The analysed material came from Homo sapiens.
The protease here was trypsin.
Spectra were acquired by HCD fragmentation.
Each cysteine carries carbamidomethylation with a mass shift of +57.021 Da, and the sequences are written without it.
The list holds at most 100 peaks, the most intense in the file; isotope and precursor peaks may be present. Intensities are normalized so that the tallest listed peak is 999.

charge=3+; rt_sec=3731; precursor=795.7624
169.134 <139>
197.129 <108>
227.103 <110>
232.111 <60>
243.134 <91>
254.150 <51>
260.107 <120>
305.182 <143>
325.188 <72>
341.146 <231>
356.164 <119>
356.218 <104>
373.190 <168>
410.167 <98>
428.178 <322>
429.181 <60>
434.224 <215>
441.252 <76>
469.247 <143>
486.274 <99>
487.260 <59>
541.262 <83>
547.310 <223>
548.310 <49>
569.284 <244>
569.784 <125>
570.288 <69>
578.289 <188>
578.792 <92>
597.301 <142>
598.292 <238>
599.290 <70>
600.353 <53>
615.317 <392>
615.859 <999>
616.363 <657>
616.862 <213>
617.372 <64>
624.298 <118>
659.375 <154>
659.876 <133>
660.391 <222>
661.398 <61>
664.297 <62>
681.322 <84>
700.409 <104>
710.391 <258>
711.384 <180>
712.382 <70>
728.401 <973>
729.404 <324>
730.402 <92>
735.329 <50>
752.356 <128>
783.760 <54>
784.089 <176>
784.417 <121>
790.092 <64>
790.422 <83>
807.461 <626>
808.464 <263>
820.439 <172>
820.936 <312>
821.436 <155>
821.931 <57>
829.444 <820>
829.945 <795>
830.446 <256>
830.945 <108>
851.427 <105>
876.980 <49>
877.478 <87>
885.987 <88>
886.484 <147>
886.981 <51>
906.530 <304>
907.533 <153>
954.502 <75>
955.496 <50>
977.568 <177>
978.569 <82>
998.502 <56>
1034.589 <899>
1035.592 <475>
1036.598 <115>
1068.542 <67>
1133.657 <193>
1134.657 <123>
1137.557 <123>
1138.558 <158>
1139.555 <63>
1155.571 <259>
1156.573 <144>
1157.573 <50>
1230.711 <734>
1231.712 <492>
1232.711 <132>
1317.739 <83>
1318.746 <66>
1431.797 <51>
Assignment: QMLLEIPENSPVGAVFLLESAK [firm]
PTMs: none
Molecular formula: C108H177N25O33S
Calculated monoisotopic mass: 2384.2661 Da
Protein match: Protocadherin beta-11 (PCDHB11, Q9Y5F2)
Organism: Homo sapiens
Residues whose order the peaks leave open: Q1-M2, P7-E8, S20-K22
Interpreted peaks:
ion	m/z
y12^2	615.86
b6	728.40
y10	1034.59
y16^2	829.44
y16^2 13C	829.95
y12	1230.71
y12^2 13C	616.36
y7	807.46
y12 13C	1231.71
y10 13C	1035.59
b5	615.32
b6 13C	729.40
internal PENS	428.18
y16-17^2	820.94
y8	906.53
y7 13C	808.46
b10	1155.57
b6-18	710.39
y16^2 13C2	830.45
b5-17	598.29
internal PEN	341.15
y5	547.31
y6	660.39
y4	434.22
y12^2 13C2	616.86
y11	1133.66
y9	977.57
y16-18^2	820.44
b3	373.19
b10-18 13C	1138.56
y16-17^2 13C	821.44
y13^2	659.38
y8 13C	907.53
y17^2 13C	886.48
b10 13C	1156.57
y3	305.18
b4-17	469.25
b5-18	597.30
internal PV-28	169.13
y13^2 13C	659.88
y12 13C2	1232.71
y11 13C	1134.66
b10-18	1137.56
b2	260.11
b3-17	356.16
internal PENSPV	624.30
y10 13C2	1036.60
internal PE	227.10
y16^2 13C3	830.95
internal PV	197.13
a6	700.41
internal LLE	356.22
b4	486.27
b6 13C2	730.40
internal LE	243.13
y17^2	885.99
y17-17^2	877.48
parent-17^3 13C	790.42
y13	1317.74
y9 13C	978.57
b8	954.50
internal PVGA	325.19
b5-17 13C	599.29
b9	1068.54
y13 13C	1318.75
parent-17^3	790.09
b10-18 13C2	1139.56
y6 13C	661.40
a2	232.11
internal PENS 13C	429.18
internal MLLE	487.26
y16-17^2 13C2	821.93
internal PVG	254.15
y14	1431.80
y17^2 13C2	886.98
b10 13C2	1157.57
y5 13C	548.31
y17-18^2	876.98